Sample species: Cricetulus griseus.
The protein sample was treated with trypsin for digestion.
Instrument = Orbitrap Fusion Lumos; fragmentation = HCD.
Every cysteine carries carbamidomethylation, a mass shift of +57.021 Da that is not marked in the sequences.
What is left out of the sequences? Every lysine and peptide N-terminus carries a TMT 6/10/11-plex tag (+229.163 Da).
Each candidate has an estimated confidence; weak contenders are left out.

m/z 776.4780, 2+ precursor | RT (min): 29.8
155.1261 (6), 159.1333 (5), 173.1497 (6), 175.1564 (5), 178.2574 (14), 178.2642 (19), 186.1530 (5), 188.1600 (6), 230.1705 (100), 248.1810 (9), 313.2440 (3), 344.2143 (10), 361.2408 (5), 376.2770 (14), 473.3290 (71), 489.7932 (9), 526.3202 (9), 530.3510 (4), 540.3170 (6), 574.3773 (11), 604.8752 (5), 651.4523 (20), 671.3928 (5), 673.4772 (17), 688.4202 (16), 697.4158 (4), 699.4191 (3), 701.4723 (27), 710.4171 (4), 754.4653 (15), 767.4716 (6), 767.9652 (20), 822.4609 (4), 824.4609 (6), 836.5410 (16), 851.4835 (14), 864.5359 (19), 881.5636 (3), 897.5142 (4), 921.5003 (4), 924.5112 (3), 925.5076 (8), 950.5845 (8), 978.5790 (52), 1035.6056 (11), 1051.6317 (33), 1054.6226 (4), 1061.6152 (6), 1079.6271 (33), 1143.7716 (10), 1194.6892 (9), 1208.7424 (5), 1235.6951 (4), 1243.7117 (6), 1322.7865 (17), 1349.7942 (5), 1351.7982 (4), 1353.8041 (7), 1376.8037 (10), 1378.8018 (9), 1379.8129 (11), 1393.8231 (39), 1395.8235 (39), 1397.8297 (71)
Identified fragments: 230.1705 [cleaved tag], 473.3290 [y2], 978.5790 [b4], 1051.6317 [a5], 1079.6271 [b5], 701.4723 [b2], 767.9652 [precursor-NH3++], 864.5359 [b3], 673.4772 [a2], 688.4202 [y4], 836.5410 [a3], 376.2770 [y1], 851.4835 [y5], 574.3773 [y3], 344.2143 [b1], 489.7932 [b4++], 950.5845 [a4], 1061.6152 [b5-H2O], 767.4716 [precursor-H2O++], 540.3170 [b5++], 1208.7424 [y6], 604.8752 [y6++], 671.3928 [y4-NH3]
Best match: NKYNTPK
ID confidence: 99%
Theoretical neutral mass: 1550.9389 Da; Share of listed intensity explained: 54%; Cleavages seen: 6 of 6; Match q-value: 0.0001; Stretches of unproven order: none